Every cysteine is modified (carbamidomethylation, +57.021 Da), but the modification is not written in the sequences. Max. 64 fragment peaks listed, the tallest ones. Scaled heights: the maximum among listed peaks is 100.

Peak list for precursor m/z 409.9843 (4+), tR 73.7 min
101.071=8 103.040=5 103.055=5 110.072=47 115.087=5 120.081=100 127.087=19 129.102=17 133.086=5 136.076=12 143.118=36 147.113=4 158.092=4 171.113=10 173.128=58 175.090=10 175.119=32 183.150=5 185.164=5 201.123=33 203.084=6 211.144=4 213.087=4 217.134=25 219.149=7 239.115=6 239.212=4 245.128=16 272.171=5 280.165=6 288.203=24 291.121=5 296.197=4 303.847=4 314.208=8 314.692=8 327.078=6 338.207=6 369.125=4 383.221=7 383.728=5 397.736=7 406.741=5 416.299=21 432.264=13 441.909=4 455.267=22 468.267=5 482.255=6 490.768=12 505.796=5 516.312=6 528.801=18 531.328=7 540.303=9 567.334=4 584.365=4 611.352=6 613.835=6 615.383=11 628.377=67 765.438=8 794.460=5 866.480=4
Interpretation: TVLPFVNTHPDKLR (99%)
Modified residues: none | Formula: C75H121N21O20 | Monoisotopic mass: 1635.9097 Da | Share of listed intensity explained: 64% | Cleavages seen: 12 of 13
Matched peaks:
101.071=8 [?] 103.040=5 [?] 103.055=5 [?] 110.072=47 [Imm-H] 115.087=5 [?] 120.081=100 [Imm-F] 127.087=19 [?] 129.102=17 [?] 133.086=5 [?] 136.076=12 [?] 143.118=36 [?] 147.113=4 [?] 158.092=4 [y1-NH3] 171.113=10 [?] 173.128=58 [a2] 175.090=10 [?] 175.119=32 [y1] 183.150=5 [internal-LP-CO] 185.164=5 [?] 201.123=33 [b2] 203.084=6 [?] 211.144=4 [internal-LP] 213.087=4 [internal-PD] 217.134=25 [internal-PF-CO] 219.149=7 [?] 239.115=6 [internal-TH] 239.212=4 [?] 245.128=16 [internal-PF] 272.171=5 [?] 280.165=6 [?] 288.203=24 [y2] 291.121=5 [?] 296.197=4 [b3-H2O] 303.847=4 [?] 314.208=8 [b3] 314.692=8 [y5²⁺] 327.078=6 [?] 338.207=6 [?] 369.125=4 [?] 383.221=7 [y6²⁺] 383.728=5 [?] 397.736=7 [?] 406.741=5 [?] 416.299=21 [y3] 432.264=13 [?] 441.909=4 [y11³⁺] 455.267=22 [?] 468.267=5 [?] 482.255=6 [y8-NH3²⁺] 490.768=12 [y8²⁺] 505.796=5 [?] 516.312=6 [?] 528.801=18 [?] 531.328=7 [y4] 540.303=9 [y9²⁺] 567.334=4 [?] 584.365=4 [?] 611.352=6 [y5-NH3] 613.835=6 [y10²⁺] 615.383=11 [?] 628.377=67 [y5] 765.438=8 [y6] 794.460=5 [?] 866.480=4 [y7]

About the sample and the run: In terms of species, the sample is from Homo sapiens. Recorded for this sample: material: peripheral blood mononuclear cells; treatment: inflammatory stimulation plus dexamethasone; extract: cytoplasmic proteins. Digest: trypsin. Fragmentation type: HCD.